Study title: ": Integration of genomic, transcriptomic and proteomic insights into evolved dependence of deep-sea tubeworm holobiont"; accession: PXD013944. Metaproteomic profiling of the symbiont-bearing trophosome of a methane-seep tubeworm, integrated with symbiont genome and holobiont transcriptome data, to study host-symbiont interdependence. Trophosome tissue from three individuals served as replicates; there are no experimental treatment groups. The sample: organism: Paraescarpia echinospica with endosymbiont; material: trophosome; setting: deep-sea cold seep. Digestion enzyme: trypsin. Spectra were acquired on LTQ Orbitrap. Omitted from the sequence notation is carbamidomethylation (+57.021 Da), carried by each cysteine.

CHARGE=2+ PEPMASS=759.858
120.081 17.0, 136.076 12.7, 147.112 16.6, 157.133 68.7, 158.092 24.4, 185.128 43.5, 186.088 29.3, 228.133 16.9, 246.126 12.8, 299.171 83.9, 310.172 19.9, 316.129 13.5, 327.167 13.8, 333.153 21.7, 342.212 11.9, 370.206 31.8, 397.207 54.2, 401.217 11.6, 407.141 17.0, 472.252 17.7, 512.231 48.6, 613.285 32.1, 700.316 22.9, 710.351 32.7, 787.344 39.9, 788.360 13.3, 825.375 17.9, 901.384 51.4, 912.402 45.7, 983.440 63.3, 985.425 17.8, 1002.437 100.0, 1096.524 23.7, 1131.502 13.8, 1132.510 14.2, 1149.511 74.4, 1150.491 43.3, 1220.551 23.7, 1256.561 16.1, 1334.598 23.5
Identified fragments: y1 +K at 147.112 | y2 +Y at 310.172 | y3 +S at 397.207 | y4 +N(+0.98) at 512.231 | y5 +T at 613.285 | y6 +S at 700.316 | y7 +S at 787.344 | y8 +N at 901.384 | y9 +T at 1002.437 | y10 +F at 1149.511 | y11 +A at 1220.551 | y12 +N at 1334.598 | b2 +AL at 185.128 | b3 +N at 299.171 | b4 +A at 370.206 | y9-NH3 at 985.425 | y10-H2O at 1131.502 | a2 at 157.133 | a4 at 342.212 | int NA-CO at 158.092 | int NA at 186.088 | int LN at 228.133 | int NAF at 333.153 | F immonium at 120.081 | Y immonium at 136.076 | y10-H2O isotope at 1132.510
Matches:
* ALNAFTNSSTN(+0.98)SYK, probability 0.99
PTMs: deamidation on N11; Molecular formula: C65H99N17O25; Calculated mass: 1517.6998 Da; Share of listed intensity explained: 73%; Order taken from the database: A1-L2